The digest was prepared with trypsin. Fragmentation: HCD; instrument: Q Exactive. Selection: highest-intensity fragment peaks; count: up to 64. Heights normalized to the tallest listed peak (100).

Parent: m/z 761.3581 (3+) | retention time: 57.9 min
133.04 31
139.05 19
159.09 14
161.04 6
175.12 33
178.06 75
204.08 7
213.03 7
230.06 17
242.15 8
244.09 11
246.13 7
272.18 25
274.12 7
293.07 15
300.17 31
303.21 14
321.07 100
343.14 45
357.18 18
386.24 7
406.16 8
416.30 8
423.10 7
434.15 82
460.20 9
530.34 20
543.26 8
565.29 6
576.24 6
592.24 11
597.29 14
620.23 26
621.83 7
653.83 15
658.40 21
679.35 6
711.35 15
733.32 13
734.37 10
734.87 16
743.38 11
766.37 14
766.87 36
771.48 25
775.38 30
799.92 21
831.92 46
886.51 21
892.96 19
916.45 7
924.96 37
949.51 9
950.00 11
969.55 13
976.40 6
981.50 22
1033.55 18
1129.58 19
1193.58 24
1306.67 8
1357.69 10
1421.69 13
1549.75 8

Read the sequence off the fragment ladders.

Taking the precursor at m/z 761.3581 with its charge of 3+, we get a neutral mass of 2281.052 Da.

y series, reading in from the C-terminus, initial value water plus a proton (19.018):
y1 175.12: +156.10 = R
y2 303.21: +128.09 = K
y3 416.30: +113.09 = L/I
y4 530.34: +114.04 = N
y5 658.40: +128.06 = Q
y6 771.48: +113.08 = L/I
y7 886.51: +115.03 = D
y8 1033.55: +147.04 = M(+15.99)
y9 1193.58: +160.03 = C(+57.02)
y10 1306.67: +113.09 = L/I
y11 1421.69: +115.02 = D
y12 1549.75: +128.06 = Q
Delta mass, final y ion to intact peptide (MH+): 732.31 = residues not identified by this step

b series | from N-terminus | start H+ (1.007):
b2 321.07: +320.06 = a mass that would fit C(+57.02) + C(+57.02)
b3 434.15: +113.08 = L/I
b4 620.23: +186.08 = W
b5 733.32: +113.09 = L/I
b7 976.40: +243.08 = a gap that may be D + Q, or E + N (this step gives no order)

Putting the steps together: [gap 320.06]LWLQDLC(cam)M(ox)DLQNLKR. This is not a full sequence. L stands for leucine or isoleucine, which have the same mass.

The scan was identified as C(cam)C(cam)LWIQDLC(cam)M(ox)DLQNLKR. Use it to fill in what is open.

320.06 = C(cam)C(cam) (calculated 320.061)
The peptide's calculated mass is 2281.048 Da.

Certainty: 99%
Peak annotations: a1 (133.04), immonium W (159.09), y1 (175.12), int. IQ (242.15), int. QD (244.09), int. C(cam)L-28 (246.13), int. LW-28 (272.18), int. C(cam)L (274.12), a2 (293.07), int. LW (300.17), y2 (303.21), b2 (321.07), int. IQD (357.18), y6^2 (386.24), a3 (406.16), y3 (416.30), int. C(cam)M(ox)D (423.10), b3 (434.15), int. C(cam)LW (460.20), y4 (530.34), int. WIQD (543.26), y9-64^2 (565.29), a4 (592.24), y9^2 (597.29), b4 (620.23), y10-64^2 (621.83), y10^2 (653.83), y5 (658.40), y11-64^2 (679.35), y11^2 (711.35), b5 (733.32), y12-64^2 (743.38), y12-18^2 (766.37), y12-17^2 (766.87), y6 (771.48), y12^2 (775.38), y13-64^2 (799.92), y13^2 (831.92), y7 (886.51), y14-64^2 (892.96), y14-17^2 (916.45), y14^2 (924.96), y15-64^2 (949.51), y15-64^2+i (950.00), y8-64 (969.55), b7 (976.40), y15^2 (981.50), y8 (1033.55), y9-64 (1129.58), y9 (1193.58), y10 (1306.67), y11-64 (1357.69), y11 (1421.69), y12 (1549.75)